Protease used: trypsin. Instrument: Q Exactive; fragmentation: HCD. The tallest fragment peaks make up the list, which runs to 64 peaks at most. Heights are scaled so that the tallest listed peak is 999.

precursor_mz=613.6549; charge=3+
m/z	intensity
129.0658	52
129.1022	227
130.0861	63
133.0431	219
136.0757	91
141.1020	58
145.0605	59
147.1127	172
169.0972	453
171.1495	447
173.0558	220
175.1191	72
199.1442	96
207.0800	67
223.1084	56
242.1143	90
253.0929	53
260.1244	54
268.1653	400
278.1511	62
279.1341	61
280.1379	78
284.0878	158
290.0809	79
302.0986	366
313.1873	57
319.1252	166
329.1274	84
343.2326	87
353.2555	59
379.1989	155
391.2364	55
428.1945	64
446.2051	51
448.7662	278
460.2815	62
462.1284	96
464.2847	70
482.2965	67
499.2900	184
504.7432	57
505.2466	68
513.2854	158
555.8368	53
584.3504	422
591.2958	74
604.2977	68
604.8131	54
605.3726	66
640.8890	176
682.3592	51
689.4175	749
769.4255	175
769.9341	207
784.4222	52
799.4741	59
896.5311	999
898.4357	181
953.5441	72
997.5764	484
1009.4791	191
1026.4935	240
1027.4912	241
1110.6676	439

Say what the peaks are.
133.0431 -> imm. C(cam) | 141.1020 -> int(PA-CO) | 145.0605 -> a2 | 169.0972 -> int(PA) | 173.0558 -> b2 | 175.1191 -> y1 | 268.1653 -> int(PAV) | 284.0878 -> b3-H2O | 290.0809 -> int(EC[+57.0215]) | 302.0986 -> b3 | 313.1873 -> int(PSK) | 329.1274 -> int(C[+57.0215]PA) | 391.2364 -> y7-H2O^2 | 428.1945 -> int(C[+57.0215]PAV) | 448.7662 -> y8^2 | 462.1284 -> b4 | 482.2965 -> int(PAVIT) | 499.2900 -> y9^2 | 513.2854 -> y14^3 | 555.8368 -> y10^2 | 584.3504 -> y5 | 605.3726 -> y11^2 | 640.8890 -> y12^2 | 689.4175 -> y13^2 | 769.4255 -> y14^2 | 769.9341 -> y14^2+i | 799.4741 -> y7 | 896.5311 -> y8 | 997.5764 -> y9 | 1110.6676 -> y10

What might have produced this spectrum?
1) DGEC[+57.0215]PAVITPSKPLAQR: very high